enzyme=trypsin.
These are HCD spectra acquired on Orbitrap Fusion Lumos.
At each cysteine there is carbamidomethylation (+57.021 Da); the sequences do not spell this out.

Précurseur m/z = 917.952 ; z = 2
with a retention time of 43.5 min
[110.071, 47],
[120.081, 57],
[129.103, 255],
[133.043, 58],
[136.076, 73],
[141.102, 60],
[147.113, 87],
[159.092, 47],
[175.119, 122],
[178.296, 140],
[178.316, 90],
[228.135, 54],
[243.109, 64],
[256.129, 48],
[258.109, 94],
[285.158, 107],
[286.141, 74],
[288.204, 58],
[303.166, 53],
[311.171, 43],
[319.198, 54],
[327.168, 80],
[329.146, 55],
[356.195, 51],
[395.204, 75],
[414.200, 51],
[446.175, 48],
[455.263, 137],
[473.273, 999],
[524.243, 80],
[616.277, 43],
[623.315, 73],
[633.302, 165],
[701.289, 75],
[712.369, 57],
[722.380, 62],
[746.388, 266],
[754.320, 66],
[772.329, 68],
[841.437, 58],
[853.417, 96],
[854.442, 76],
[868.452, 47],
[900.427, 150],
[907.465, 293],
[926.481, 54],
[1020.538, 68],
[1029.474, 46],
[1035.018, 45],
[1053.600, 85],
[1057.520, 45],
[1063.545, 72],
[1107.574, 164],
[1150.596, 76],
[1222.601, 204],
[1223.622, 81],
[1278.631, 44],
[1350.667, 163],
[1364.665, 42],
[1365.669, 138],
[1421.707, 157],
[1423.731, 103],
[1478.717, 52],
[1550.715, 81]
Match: GVQEAQDSIGQVVEGYR - secure, 99%
Calculated mass: 1833.8857 Da
Intensity explained: 33%
Cleavages seen: 12 of 16
Residues whose order the peaks leave open: G1-Q3, G10-Q11, G15-Y16
Fragment ions:
129.103,a2
136.076,imm(Y)
175.119,y1
285.158,b3
286.141,int(VEG)
329.146,int(QEA)
395.204,y3
414.200,b4
524.243,y4
623.315,y5
722.380,y6
907.465,y8
1020.538,y9
1107.574,y10
1222.601,y11
1350.667,y12
1421.707,y13
1550.715,y14